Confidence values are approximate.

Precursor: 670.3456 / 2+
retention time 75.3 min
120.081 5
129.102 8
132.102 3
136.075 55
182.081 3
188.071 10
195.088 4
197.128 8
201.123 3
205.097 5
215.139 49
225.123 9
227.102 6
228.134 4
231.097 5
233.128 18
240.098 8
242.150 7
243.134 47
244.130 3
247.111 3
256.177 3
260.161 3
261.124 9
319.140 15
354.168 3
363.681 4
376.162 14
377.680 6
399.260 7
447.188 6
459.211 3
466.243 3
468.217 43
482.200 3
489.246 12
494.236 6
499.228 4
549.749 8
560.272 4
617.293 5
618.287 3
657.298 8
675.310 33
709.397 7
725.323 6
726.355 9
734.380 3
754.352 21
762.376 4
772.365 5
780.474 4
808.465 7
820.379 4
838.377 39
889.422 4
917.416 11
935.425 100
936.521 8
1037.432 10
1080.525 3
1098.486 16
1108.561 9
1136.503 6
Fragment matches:
| m/z | ion |
|---|---|
| 132.10 | y1 +L |
| 260.16 | y2 +Q |
| 499.23 | b4 |
| 725.32 | b6 +PE |
| 1080.53 | b9 +LIE |
| 242.15 | y2-H2O |
| 243.13 | y2-NH3 |
| 240.10 | b2-NH3 |
| 482.20 | b4-NH3 |
Candidate: QQQNPELIEQL (prob. 0.30)
Observed mass: 1338.677 Da

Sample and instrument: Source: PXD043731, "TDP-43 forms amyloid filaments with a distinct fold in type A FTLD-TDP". Origin (species): Homo sapiens. Protein cleavage by chymotrypsin. Run on Orbitrap Eclipse, fragmented with HCD.